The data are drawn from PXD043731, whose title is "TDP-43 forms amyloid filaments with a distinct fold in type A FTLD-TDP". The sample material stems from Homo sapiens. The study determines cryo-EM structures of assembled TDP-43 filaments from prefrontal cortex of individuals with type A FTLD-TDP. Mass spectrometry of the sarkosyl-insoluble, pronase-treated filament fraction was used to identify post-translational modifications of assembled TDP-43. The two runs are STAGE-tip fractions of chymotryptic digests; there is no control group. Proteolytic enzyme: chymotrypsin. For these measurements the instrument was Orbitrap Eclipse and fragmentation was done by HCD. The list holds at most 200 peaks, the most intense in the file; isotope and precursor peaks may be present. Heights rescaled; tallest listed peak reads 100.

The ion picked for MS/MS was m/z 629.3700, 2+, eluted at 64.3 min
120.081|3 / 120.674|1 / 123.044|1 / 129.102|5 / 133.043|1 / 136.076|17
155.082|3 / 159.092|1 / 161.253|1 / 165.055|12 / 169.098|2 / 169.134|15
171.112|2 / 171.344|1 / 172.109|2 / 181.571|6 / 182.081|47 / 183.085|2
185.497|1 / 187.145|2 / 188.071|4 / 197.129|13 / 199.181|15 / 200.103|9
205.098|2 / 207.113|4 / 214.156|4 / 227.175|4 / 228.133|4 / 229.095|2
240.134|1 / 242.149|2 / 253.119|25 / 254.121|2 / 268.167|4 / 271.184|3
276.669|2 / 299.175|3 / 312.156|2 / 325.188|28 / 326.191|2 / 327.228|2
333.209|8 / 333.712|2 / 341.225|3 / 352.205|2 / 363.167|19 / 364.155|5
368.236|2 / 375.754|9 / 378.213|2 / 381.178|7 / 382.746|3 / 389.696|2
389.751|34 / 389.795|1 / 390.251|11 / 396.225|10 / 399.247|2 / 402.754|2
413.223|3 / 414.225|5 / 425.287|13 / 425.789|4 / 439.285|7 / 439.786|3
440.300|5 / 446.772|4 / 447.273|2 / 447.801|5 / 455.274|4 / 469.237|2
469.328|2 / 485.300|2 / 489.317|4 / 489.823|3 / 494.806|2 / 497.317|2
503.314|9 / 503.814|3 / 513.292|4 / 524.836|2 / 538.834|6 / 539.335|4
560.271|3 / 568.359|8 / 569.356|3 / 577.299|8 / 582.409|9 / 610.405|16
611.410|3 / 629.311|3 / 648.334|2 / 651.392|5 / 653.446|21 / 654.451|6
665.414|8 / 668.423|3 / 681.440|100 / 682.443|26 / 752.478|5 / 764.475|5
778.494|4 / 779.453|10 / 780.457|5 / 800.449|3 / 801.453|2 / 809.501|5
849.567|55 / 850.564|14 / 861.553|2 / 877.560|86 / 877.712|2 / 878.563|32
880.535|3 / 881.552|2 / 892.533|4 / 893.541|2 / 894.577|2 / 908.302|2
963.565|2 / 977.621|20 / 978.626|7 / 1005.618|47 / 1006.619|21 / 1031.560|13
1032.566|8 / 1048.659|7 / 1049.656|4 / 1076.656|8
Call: LIGRGLAPVQAY, 0.99
Modified residues: none
Chemical formula: C58H96N16O15
Calculated monoisotopic mass: 1256.7241 Da
Explained intensity: 77%
Source protein: Pyruvate carboxylase, mitochondrial (PC, P11498)
Neutral mass: 1256.725 Da
Residues the ladder does not order: G3-R4
Assigned peaks: 681.440 -> b7, 877.560 -> b9, 849.567 -> a9, 1005.618 -> b10, 182.081 -> y1, 389.751 -> b8++, 878.563 -> b9 isotope, 325.188 -> internal PVQ, 682.443 -> b7 isotope, 253.119 -> y2, 1006.619 -> b10 isotope, 653.446 -> a7, 977.621 -> a10, 363.167 -> y3-H2O, 136.076 -> imm. Y, 610.405 -> b6, 199.181 -> a2, 169.134 -> internal PV-CO, 850.564 -> a9 isotope, 1031.560 -> y10, 197.129 -> internal PV, 390.251 -> b8++ isotope, 396.225 -> internal APVQ, 582.409 -> a6, 503.314 -> b10++, 200.103 -> internal QA, 1076.656 -> b11, 1032.566 -> y10 isotope, 577.299 -> y5, 381.178 -> y3, 1048.659 -> a11, 439.285 -> b9++, 978.626 -> a10 isotope, 538.834 -> b11++, 654.451 -> a7 isotope, 440.300 -> b4, 364.155 -> y3-NH3, 778.494 -> b8, 539.335 -> b11++ isotope, 1049.656 -> a11 isotope, 228.133 -> internal VQ, 227.175 -> b2, 268.167 -> internal APV, 503.814 -> b10++ isotope, 341.225 -> b7++, 439.786 -> b9++ isotope, 611.410 -> b6 isotope, 560.271 -> y5-NH3, 648.334 -> y6, 183.085 -> y1 isotope, 172.109 -> internal QA-CO, 494.806 -> b10-NH3++, 469.328 -> a5, 497.317 -> b5, 326.191 -> internal PVQ isotope, 169.098 -> internal AP, 171.112 -> internal IG, 242.149 -> internal GLA, 254.121 -> y2 isotope